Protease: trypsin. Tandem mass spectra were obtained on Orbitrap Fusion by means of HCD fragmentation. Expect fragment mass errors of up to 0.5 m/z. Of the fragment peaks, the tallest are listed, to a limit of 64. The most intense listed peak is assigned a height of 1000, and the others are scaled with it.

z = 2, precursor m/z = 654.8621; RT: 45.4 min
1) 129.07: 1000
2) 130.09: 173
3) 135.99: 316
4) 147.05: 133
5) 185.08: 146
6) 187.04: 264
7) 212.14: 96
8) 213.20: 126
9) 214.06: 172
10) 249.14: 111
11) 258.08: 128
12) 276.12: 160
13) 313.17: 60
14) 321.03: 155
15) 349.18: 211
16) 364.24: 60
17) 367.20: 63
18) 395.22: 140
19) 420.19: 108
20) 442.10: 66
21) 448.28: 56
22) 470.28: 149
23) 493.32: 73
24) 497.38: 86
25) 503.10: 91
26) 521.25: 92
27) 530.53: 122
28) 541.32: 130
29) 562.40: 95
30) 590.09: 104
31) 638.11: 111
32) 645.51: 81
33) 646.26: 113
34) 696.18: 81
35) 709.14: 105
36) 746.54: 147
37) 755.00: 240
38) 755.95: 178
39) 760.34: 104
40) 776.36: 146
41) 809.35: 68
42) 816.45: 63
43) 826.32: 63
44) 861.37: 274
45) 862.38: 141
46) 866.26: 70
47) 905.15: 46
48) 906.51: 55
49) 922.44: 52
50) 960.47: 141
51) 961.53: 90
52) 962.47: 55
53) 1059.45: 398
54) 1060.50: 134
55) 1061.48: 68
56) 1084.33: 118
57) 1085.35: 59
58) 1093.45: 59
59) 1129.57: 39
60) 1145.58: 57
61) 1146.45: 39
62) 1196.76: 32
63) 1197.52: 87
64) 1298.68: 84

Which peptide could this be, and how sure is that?
YGQVTNLLVSSK
Estimated confidence: very high

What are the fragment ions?
147.05	y1
420.19	y4
760.34	y7
861.37	y8
960.47	y9
349.18	b3
448.28	b4
776.36	b7
129.07	y1-H2O
521.25	a5
321.03	y3 or a3
862.38	y8 isotope
961.53	y9 isotope

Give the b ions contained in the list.
b3, b4 and b7.

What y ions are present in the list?
y1, y4, y7, y8 and y9.

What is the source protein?
DnaJ homolog subfamily C member 17 (dnajc17.S, A0A8J1LKG3), residues 227 to 238.

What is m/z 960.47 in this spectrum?
The peak at m/z 960.47 is assigned to y9, which represents the last 9 residues (VTNLLVSSK), charge 1+.